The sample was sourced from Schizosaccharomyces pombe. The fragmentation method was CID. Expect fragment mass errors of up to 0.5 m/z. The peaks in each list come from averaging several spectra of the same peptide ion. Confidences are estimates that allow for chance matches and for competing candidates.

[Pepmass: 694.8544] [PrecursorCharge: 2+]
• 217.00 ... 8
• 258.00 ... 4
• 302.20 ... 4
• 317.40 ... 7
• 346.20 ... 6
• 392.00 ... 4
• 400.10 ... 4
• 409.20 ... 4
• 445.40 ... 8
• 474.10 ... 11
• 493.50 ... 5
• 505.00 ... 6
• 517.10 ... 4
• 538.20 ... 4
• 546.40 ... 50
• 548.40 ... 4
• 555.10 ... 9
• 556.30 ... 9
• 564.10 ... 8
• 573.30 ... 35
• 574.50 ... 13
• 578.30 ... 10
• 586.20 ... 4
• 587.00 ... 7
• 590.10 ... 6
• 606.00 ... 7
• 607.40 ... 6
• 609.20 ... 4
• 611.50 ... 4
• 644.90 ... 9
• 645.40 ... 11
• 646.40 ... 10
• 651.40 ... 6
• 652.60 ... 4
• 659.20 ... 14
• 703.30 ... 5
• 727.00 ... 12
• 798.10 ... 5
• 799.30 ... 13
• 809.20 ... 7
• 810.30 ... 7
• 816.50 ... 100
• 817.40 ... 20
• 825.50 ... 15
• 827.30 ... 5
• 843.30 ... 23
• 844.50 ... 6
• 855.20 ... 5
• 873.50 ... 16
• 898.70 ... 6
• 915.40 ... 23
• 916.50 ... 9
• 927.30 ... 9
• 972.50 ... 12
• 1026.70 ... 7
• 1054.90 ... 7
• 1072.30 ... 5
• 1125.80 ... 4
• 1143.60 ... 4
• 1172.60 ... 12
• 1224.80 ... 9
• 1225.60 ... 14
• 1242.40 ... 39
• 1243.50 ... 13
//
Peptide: SEEQVNGVTQAVK, 99%
Elemental formula: C57H97N17O23
Backbone bonds with an ion: 11 of 12
Protein: Lysine--tRNA ligase, cytoplasmic (krs1, Q9UUE6)
Protein positions: 2-14
Taxon: Schizosaccharomyces pombe
Order taken from the database: N6-G7
Assignments: y8 at 816.50, y5 at 546.40, b12 at 1242.40, b5 at 573.30, b8 at 843.30, y9 at 915.40, y8 M+1 at 817.40, b8-H2O at 825.50, a6 at 659.20, b12-NH3 at 1225.60, y8-NH3 at 799.30, b12 M+1 at 1243.50, y11 at 1172.60, y6 at 645.40, b4 at 474.10, b9-NH3 at 927.30, b5-NH3 at 556.30, b5-H2O at 555.10, y9 M+1 at 916.50, y4 at 445.40, b2 at 217.00, y11^2+ at 587.00, y12^2+ at 651.40, b3 at 346.20, b10 at 1072.30, b11 at 1143.60